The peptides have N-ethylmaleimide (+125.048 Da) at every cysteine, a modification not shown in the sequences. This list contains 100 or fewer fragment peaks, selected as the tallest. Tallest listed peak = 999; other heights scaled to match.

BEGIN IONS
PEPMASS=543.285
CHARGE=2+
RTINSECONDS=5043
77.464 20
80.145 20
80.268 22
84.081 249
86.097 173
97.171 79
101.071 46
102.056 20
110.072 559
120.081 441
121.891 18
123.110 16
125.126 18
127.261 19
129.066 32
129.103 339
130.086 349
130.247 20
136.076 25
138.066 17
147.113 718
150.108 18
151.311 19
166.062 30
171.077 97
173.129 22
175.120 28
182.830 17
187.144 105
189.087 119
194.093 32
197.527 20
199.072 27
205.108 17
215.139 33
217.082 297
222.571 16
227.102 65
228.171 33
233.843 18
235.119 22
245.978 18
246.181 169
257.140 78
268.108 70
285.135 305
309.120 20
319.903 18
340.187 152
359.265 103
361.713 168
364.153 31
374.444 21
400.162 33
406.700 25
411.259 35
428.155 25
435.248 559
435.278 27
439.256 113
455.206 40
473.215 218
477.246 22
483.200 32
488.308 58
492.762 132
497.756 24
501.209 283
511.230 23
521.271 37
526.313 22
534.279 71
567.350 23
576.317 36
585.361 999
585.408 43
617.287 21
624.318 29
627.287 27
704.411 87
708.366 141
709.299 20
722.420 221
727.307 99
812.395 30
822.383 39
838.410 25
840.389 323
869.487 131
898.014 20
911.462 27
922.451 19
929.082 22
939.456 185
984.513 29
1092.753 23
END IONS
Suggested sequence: TDFHPELVK, 99%
PTMs: none
Measured neutral mass: 1084.555 Da
Stretches of unproven order: none
Annotation:
- 84.081: immonium K-NH3
- 86.097: immonium L/I
- 102.056: immonium E
- 110.072: immonium H
- 120.081: immonium F
- 129.103: y1-H2O
- 130.086: y1-NH3
- 147.113: y1
- 189.087: a2
- 199.072: b2-H2O
- 217.082: b2
- 227.102: internal-PE
- 228.171: y2-H2O
- 235.119: internal-HP
- 246.181: y2
- 257.140: internal-FH-CO
- 285.135: internal-FH
- 340.187: internal-PEL
- 359.265: y3
- 361.713: y6++
- 364.153: b3
- 400.162: internal-DFH
- 435.248: y7++
- 439.256: internal-PELV
- 473.215: a4
- 477.246: internal-HPEL
- 483.200: b4-H2O
- 488.308: y4
- 492.762: y8++
- 501.209: b4
- 511.230: internal-FHPE
- 534.279: precursor-H2O++
- 567.350: y5-H2O
- 585.361: y5
- 704.411: y6-H2O
- 709.299: b6-H2O
- 722.420: y6
- 727.307: b6
- 812.395: a7
- 822.383: b7-H2O
- 840.389: b7
- 869.487: y7
- 911.462: a8
- 939.456: b8
- 984.513: y8

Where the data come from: The sample is from Drosophila melanogaster. Conditions of this sample: strain: S2R+; material: cells; genotype: control knockdown (lacZ dsRNA). The enzyme used for digestion was trypsin. Spectra from Q Exactive Plus, fragmentation method HCD.